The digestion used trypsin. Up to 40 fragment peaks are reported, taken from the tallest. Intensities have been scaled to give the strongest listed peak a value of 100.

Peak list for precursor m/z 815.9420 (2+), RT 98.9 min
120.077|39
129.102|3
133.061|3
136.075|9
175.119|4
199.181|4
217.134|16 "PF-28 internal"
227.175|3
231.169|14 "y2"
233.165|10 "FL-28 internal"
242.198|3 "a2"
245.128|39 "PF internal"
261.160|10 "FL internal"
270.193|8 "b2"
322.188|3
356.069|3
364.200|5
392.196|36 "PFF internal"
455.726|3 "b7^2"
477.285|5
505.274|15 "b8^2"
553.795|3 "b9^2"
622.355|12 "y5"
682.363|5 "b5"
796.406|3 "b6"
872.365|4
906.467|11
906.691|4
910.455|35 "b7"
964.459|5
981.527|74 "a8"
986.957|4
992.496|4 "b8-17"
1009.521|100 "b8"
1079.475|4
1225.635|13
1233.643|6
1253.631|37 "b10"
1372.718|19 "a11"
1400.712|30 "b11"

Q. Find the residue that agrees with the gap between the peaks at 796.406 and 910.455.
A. Here the gap is 114.049, a match for asparagine (N) with its residue mass of 114.043.

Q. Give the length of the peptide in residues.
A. 13 residues long.

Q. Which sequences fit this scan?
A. RIPWENNVPFFLV (0.99)

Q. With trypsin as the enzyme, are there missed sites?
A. Yes, 1: after R1.